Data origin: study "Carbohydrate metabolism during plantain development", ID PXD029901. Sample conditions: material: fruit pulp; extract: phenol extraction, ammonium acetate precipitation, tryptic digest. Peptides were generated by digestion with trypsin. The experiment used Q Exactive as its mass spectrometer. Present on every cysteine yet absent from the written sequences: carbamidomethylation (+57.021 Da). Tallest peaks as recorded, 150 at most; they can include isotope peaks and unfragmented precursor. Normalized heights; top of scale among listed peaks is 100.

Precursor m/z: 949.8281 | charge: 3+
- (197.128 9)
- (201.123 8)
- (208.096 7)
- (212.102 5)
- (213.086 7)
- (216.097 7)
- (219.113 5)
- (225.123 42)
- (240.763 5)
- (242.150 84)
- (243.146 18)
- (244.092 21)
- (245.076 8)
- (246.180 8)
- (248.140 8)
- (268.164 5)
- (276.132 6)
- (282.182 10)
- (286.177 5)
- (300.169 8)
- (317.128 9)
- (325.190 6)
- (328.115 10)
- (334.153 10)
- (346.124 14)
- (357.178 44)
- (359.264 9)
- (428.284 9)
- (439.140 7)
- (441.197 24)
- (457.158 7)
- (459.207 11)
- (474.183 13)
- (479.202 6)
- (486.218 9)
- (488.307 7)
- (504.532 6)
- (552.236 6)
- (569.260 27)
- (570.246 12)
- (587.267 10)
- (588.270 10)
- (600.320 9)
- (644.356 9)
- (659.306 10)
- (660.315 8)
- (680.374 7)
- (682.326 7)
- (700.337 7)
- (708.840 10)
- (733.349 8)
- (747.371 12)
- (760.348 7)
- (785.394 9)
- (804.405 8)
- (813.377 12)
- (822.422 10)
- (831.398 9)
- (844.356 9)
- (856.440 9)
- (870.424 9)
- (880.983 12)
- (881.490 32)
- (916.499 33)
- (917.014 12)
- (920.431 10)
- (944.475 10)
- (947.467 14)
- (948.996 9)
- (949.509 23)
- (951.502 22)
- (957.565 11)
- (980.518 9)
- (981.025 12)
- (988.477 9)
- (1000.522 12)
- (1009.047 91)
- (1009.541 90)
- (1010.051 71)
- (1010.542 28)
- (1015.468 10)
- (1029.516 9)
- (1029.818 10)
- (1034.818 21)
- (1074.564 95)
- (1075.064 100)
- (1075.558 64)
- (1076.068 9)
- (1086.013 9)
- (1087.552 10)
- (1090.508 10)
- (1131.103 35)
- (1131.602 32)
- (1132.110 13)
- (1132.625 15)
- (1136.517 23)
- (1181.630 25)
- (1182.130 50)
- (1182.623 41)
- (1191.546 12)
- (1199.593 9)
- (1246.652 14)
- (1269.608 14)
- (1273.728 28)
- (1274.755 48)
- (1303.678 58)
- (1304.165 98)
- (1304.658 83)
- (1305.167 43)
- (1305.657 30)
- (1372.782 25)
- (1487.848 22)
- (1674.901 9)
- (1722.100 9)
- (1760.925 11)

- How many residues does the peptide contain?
  The peptide has 26 residues.

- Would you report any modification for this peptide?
  No reportable modification.

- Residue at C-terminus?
  That is lysine (K).

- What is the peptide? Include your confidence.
  IQDETLMGQASSVDVSTKENLLELVK
Match probability: 99%
Other possibilities: none found

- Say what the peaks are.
  216.097 = int(QD-CO); 225.123 = b(2)-NH3; 242.150 = b(2); 244.092 = int(QD); 245.076 = int(DE); 246.180 = y(2); 317.128 = int(MGQ); 328.115 = int(DET-H2O); 346.124 = int(DET); 357.178 = b(3); 359.264 = y(3); 459.207 = int(DETL); 474.183 = int(QDET); 486.218 = b(4); 488.307 = y(4); 569.260 = b(5)-H2O; 570.246 = b(5)-NH3; 587.267 = b(5); 700.337 = b(6); 813.377 = b(7)-H2O; 831.398 = b(7); 880.983 = y(16)²⁺; 916.499 = y(17)²⁺; 957.565 = y(8); 980.518 = y(18)²⁺; 981.025 = y(18)²⁺ M+1; 1000.522 = y(19)-NH3²⁺; 1009.047 = y(19)²⁺; 1009.541 = y(19)²⁺ M+1; 1010.051 = y(19)²⁺ M+2; 1074.564 = y(20)²⁺; 1075.064 = y(20)²⁺ M+1; 1075.558 = y(20)²⁺ M+2; 1076.068 = y(20)²⁺ M+3; 1131.103 = y(21)²⁺; 1131.602 = y(21)²⁺ M+1; 1132.110 = y(21)²⁺ M+2; 1181.630 = y(22)²⁺; 1182.130 = y(22)²⁺ M+1; 1182.623 = y(22)²⁺ M+2; 1273.728 = y(11); 1303.678 = y(24)²⁺; 1372.782 = y(12); 1487.848 = y(13)